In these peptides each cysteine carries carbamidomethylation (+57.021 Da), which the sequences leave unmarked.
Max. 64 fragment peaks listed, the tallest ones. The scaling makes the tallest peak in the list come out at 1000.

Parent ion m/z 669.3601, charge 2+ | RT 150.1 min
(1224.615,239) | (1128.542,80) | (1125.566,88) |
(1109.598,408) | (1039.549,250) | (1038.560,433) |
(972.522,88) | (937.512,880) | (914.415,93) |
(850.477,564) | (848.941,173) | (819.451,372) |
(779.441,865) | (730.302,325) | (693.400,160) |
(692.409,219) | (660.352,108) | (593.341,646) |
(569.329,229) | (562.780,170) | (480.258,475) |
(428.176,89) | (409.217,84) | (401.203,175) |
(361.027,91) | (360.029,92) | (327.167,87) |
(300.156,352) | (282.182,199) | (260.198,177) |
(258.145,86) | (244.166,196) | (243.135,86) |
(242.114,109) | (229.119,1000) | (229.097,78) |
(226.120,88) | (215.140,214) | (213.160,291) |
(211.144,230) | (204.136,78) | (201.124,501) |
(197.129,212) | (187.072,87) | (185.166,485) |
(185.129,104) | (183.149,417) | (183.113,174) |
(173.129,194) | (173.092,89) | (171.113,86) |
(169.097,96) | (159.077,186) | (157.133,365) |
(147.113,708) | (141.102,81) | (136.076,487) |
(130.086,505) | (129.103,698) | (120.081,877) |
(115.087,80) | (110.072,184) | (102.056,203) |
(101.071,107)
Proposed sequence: IDATSASVLASRF
Estimated probability: 0.99
Molecular formula: C58H96N16O20 | Share of listed intensity explained: 54% | Protein's organism: Homo sapiens | Residues the ladder does not order: S11-F13
Peak identities: 120.081 = immonium F, 157.133 = internal-LA-CO, 159.077 = internal-SA, 173.092 = internal-AT, 185.129 = internal-LA, 185.166 = internal-VL-CO, 187.072 = internal-DA, 201.124 = a(2), 213.160 = internal-VL, 229.119 = b(2), 258.145 = internal-ASV, 300.156 = b(3), 401.203 = b(4), 409.217 = y(3), 480.258 = y(4), 593.341 = y(5), 660.352 = prec-H2O 2+, 692.409 = y(6), 779.441 = y(7), 850.477 = y(8), 937.512 = y(9), 1038.560 = y(10), 1109.598 = y(11), 1224.615 = y(12)

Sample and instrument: Material from Homo sapiens was analysed. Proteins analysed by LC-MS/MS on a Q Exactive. Sample conditions: method: Q Exactive, LC-MS/MS. Fragmentation type: HCD.